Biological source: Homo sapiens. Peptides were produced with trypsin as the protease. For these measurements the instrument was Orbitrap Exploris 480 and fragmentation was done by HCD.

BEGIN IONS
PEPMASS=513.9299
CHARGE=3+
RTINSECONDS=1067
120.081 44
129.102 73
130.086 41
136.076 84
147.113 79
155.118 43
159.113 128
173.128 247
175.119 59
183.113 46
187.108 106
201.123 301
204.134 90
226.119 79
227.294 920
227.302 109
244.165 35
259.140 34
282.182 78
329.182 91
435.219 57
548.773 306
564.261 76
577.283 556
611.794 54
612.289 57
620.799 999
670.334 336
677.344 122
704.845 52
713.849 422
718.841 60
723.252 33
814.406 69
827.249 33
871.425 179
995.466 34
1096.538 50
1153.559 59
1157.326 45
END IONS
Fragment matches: 147.113 = y1 +K, 204.134 = y2 +G, 435.219 = y5 +SGS, 564.261 = y6 +E, 677.344 = y7 +L, 814.406 = y8 +H, 871.425 = y9 +G, 1096.538 = y11 +PQ, 548.773 = y11(2+), 1153.559 = y12 +G, 577.283 = y12(2+), 620.799 = y13(2+) +S, 670.334 = y14(2+) +V, 713.849 = y15(2+) +S, 201.123 = b2 +LS, 129.102 = y1-H2O, 130.086 = y1-NH3, 187.108 = y2-NH3, 611.794 = y13-H2O(2+), 612.289 = y13-NH3(2+), 704.845 = y15-H2O(2+), 183.113 = b2-H2O, 282.182 = b3-H2O, 173.128 = a2, 226.119 = int PQ
First choice: LSVSGPQGHLESGSGK (confident)
Modified residues: none
Chemical formula: C64H106N20O24
Bonds covered: 12 of 15
Observed mass: 1538.768 Da
Peptide ends: one end was not made by the enzyme
Order not fixed by the main ion series: P6-Q7, S12-S14